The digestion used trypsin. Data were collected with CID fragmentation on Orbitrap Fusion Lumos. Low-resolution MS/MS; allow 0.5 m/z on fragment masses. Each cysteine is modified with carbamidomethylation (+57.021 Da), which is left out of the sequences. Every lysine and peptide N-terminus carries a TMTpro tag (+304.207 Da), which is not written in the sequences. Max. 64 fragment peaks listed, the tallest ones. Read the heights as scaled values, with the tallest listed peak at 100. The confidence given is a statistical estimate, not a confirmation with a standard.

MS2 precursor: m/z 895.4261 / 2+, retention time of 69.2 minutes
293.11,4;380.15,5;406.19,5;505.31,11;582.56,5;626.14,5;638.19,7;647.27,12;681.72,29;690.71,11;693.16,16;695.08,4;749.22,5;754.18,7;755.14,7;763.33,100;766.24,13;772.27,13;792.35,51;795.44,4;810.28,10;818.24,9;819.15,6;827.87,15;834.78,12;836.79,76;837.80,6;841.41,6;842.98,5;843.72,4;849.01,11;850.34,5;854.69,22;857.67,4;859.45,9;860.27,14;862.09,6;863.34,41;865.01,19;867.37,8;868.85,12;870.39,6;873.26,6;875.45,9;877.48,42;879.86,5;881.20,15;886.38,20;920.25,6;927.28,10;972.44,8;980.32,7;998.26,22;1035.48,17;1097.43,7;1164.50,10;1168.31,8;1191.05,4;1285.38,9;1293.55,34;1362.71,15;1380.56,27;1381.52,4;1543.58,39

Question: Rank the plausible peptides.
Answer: {"TVGMVAGDEESYEV": "99%"}

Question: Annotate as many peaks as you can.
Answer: 406.19 b1, 505.31 b2, 626.14 y5, 693.16 b4, 792.35 b5, 863.34 b6, 886.38 precursor-18^2, 927.28 y8, 980.32 y9-18, 998.26 y9, 1035.48 b8, 1097.43 y10, 1164.50 b9, 1285.38 y12, 1293.55 b10, 1380.56 b11, 1381.52 b11 iso1, 1543.58 b12